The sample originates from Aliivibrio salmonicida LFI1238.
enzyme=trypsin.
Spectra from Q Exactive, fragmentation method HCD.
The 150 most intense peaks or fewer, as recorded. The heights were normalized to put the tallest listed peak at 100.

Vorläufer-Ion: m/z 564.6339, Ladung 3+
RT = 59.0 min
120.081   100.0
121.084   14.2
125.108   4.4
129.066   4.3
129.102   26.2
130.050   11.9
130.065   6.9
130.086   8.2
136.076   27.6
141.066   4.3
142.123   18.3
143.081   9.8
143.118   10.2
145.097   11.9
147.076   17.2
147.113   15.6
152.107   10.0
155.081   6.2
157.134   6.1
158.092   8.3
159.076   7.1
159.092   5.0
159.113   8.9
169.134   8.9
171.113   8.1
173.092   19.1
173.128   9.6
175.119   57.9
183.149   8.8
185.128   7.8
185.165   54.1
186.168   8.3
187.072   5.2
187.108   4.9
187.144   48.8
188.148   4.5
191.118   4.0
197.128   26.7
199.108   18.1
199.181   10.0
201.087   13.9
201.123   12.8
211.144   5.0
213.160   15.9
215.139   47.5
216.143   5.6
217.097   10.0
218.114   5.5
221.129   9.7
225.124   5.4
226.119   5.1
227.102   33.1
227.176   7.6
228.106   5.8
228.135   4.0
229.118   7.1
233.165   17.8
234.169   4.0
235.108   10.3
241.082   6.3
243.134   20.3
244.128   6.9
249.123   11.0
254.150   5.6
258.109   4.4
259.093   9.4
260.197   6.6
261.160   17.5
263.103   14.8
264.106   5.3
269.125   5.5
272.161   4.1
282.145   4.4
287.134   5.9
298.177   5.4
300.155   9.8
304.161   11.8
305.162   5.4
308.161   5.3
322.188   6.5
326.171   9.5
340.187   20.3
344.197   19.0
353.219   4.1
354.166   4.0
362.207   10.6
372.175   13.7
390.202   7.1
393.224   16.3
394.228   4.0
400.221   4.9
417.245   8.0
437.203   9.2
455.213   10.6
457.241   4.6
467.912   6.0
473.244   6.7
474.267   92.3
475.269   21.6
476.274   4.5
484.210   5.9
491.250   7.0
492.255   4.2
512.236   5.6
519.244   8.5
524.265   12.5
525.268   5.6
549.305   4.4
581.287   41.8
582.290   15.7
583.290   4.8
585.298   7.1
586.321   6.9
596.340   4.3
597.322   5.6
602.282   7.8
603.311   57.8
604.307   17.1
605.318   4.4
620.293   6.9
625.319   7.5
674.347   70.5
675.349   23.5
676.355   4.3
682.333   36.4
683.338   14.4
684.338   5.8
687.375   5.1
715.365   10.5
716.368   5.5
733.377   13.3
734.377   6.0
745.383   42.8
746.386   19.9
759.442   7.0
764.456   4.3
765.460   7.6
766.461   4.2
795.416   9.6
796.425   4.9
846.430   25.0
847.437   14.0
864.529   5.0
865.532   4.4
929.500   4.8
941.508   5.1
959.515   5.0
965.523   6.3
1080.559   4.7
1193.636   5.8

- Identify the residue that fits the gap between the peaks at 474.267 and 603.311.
  The match is glutamate (E): gap 129.044, residue mass 129.043.

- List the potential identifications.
  LTFLEELTAAEGLER
Confidence: almost certain

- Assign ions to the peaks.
  imm F (120.081); imm F M+1 (121.084); internal AA (143.081); internal GL-CO (143.118); internal TA-CO (145.097); internal TA-H2O (155.081); y1-NH3 (158.092); internal EG-CO (159.076); internal GL (171.113); internal TA (173.092); y1 (175.119); internal EG (187.072); a2 (187.144); a2 M+1 (188.148); b2-H2O (197.128); internal AE (201.087); b2 (215.139); b2 M+1 (216.143); internal TF-CO (221.129); internal LE-H2O (225.124); internal TAA-H2O (226.119); internal FL-CO (233.165); internal FL-CO M+1 (234.169); internal EE-H2O (241.082); internal LE (243.134); internal TAA (244.128); internal TF (249.123); internal AEG (258.109); internal EE (259.093); internal FL (261.160); internal EGL-H2O (282.145); y2-NH3 (287.134); internal EGL (300.155); y2 (304.161); y2 M+1 (305.162); b3-H2O (344.197); internal LEE-H2O (354.166); b3 (362.207); internal LEE (372.175); internal FLE (390.202); y3-NH3 (400.221); y3 (417.245); y4-NH3 (457.241); y4 (474.267); y4 M+1 (475.269); y4 M+2 (476.274); internal TFLE (491.250); internal TFLE M+1 (492.255); internal FLEE (519.244); y5-H2O (585.298); b5-H2O (586.321); y5 (603.311); y6 (674.347); y6 M+1 (675.349); y6 M+2 (676.355); b6-H2O (715.365); b6-H2O M+1 (716.368); b6 (733.377); b6 M+1 (734.377); y7 (745.383); y7 M+1 (746.386); y8 (846.430); y8 M+1 (847.437); b8-H2O (929.500); y9-H2O (941.508); y9 (959.515)

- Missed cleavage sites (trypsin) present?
  No site was missed.